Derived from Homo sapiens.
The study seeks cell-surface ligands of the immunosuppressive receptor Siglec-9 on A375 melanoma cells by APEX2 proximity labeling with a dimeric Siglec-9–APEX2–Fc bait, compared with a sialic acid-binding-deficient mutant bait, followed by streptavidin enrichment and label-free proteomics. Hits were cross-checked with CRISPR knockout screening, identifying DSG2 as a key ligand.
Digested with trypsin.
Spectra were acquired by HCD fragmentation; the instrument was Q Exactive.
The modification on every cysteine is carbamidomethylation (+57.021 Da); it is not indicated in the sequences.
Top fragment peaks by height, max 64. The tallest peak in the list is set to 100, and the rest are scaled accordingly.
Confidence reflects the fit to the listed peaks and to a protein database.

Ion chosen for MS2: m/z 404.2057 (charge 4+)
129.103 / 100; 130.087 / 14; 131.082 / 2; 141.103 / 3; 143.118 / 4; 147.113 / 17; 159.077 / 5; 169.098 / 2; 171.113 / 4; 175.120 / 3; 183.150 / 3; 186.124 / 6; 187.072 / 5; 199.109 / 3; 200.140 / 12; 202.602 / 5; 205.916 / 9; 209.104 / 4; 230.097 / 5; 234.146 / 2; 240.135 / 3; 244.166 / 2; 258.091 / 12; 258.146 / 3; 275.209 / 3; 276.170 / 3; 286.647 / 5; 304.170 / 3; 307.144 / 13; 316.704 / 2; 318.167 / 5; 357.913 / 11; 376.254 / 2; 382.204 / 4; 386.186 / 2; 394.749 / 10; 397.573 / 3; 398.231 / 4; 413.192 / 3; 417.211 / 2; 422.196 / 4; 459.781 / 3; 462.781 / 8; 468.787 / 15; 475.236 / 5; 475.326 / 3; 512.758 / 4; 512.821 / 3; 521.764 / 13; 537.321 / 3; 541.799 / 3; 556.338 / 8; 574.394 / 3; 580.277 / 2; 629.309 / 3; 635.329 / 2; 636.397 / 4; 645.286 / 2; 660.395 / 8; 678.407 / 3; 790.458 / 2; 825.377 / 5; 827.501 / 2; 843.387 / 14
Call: AKPTGSGKEEGPAPCK
Estimated confidence: 99%
Close rivals: none found
Formula: C67H112N20O24S | Intensity explained: 46% | Bonds covered: 8 of 15 | Neutral mass: 1612.794 Da | Order not shown by the fragments: A1-K2, P3-G5, S6-E10
Peak annotations:
129.103 / 100 y1-H2O; 130.087 / 14 y1-NH3; 131.082 / 2 none; 141.103 / 3 none; 143.118 / 4 none; 147.113 / 17 y1; 159.077 / 5 none; 169.098 / 2 none; 171.113 / 4 none; 175.120 / 3 none; 183.150 / 3 none; 186.124 / 6 none; 187.072 / 5 none; 199.109 / 3 none; 200.140 / 12 b2; 202.602 / 5 y3^2; 205.916 / 9 none; 209.104 / 4 none; 230.097 / 5 none; 234.146 / 2 none; 240.135 / 3 none; 244.166 / 2 none; 258.091 / 12 none; 258.146 / 3 none; 275.209 / 3 none; 276.170 / 3 none; 286.647 / 5 y5^2; 304.170 / 3 none; 307.144 / 13 y2; 316.704 / 2 none; 318.167 / 5 none; 357.913 / 11 none; 376.254 / 2 none; 382.204 / 4 none; 386.186 / 2 y3-H2O; 394.749 / 10 none; 397.573 / 3 none; 398.231 / 4 none; 413.192 / 3 none; 417.211 / 2 none; 422.196 / 4 none; 459.781 / 3 none; 462.781 / 8 none; 468.787 / 15 none; 475.236 / 5 y4; 475.326 / 3 none; 512.758 / 4 b11-H2O^2; 512.821 / 3 none; 521.764 / 13 b11^2; 537.321 / 3 none; 541.799 / 3 none; 556.338 / 8 none; 574.394 / 3 none; 580.277 / 2 y11^2; 629.309 / 3 y6; 635.329 / 2 none; 636.397 / 4 none; 645.286 / 2 none; 660.395 / 8 none; 678.407 / 3 none; 790.458 / 2 none; 825.377 / 5 none; 827.501 / 2 none; 843.387 / 14 none